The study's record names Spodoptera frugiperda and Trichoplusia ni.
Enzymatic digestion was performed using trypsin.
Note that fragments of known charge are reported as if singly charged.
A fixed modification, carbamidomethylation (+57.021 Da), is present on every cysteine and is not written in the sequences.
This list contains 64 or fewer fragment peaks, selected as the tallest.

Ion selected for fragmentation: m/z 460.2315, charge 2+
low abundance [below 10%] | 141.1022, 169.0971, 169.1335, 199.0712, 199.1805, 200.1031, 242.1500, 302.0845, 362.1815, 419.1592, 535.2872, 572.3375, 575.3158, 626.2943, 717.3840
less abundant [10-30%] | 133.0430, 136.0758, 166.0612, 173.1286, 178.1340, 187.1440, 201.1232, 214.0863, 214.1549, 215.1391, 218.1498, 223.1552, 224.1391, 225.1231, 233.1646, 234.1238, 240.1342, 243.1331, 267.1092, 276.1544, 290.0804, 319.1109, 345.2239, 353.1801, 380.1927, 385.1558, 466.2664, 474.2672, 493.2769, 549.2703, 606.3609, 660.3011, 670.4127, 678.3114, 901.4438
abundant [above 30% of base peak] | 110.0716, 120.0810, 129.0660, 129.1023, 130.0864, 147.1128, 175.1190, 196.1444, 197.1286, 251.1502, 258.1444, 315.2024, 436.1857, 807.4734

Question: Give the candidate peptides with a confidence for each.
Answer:
1) QIEICEK, 99%

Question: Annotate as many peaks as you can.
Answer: y1-H2O at 129.10, y1 at 147.11, y3 at 436.19, y1-NH3 at 130.09, y2-H2O at 258.14, y5 at 678.31, imm. C(cam) at 133.04, b3-H2O at 353.18, a2 at 214.15, y4 at 549.27, b2-H2O at 224.14, y2 at 276.15, b2-NH3 at 225.12, y5-H2O at 660.30, b4-H2O at 466.27, b2 at 242.15, y3-NH3 at 419.16, b5-H2O at 626.29

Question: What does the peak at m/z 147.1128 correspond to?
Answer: The ion observed at m/z 147.1128 is y1. It represents the last residue (K), charge 1+.

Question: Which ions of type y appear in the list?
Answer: y1, y2, y3, y4 and y5.

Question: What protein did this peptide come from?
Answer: Structural maintenance of chromosomes protein 5 (LOC118279310, A0A9R0EZZ1, Spodoptera frugiperda), residues 225 to 231 (other genes whose proteins hold it: 1).

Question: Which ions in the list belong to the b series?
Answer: b2.